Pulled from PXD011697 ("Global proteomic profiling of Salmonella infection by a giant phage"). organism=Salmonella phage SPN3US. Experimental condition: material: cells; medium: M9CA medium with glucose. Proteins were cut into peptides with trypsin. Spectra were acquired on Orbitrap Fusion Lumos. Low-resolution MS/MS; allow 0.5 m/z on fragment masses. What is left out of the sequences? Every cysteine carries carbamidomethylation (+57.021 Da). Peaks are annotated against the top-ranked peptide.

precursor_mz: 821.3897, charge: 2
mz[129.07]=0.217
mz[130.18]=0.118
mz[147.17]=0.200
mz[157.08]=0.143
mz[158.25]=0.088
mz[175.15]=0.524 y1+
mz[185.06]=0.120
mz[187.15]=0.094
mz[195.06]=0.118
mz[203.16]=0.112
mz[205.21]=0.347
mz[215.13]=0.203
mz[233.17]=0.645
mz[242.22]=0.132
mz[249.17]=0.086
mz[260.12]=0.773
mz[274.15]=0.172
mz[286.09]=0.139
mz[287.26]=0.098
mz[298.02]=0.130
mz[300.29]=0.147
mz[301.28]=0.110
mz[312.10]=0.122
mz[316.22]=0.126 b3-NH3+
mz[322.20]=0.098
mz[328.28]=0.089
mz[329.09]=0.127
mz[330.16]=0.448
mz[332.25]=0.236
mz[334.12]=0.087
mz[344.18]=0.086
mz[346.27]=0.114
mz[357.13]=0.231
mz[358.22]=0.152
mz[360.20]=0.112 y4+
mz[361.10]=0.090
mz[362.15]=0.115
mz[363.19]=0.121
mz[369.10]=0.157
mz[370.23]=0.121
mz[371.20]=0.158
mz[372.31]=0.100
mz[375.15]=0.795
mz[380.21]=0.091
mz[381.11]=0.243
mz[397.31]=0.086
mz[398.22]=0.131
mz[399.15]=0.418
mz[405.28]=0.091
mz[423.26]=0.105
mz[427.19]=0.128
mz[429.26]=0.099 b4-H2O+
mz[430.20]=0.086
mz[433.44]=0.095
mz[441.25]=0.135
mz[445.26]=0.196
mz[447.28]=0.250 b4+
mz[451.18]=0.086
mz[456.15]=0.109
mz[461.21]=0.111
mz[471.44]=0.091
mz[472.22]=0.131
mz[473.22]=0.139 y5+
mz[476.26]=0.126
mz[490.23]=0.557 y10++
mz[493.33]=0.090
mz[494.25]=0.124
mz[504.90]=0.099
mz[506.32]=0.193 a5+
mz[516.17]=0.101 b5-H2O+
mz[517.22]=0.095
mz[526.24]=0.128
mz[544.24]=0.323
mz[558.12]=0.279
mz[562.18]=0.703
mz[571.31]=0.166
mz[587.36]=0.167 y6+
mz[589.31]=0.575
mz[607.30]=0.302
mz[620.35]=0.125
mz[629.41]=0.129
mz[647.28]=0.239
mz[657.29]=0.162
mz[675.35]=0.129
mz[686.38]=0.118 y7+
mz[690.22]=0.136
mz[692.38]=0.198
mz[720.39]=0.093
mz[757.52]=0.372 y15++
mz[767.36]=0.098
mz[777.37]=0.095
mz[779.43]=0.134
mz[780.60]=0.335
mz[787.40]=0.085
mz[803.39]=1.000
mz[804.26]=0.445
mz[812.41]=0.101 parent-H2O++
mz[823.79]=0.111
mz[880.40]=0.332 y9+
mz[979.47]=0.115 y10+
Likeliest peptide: QM(ox)GNSEVGHVNLGAGR, probability 0.99
PTMs: oxidation on M2; Formula: C65H108N24O24S; Calculated mass: 1640.7689 Da; Matched intensity: 17%; Bonds covered: 9 of 15; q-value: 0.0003; Precursor neutral mass: 1640.765 Da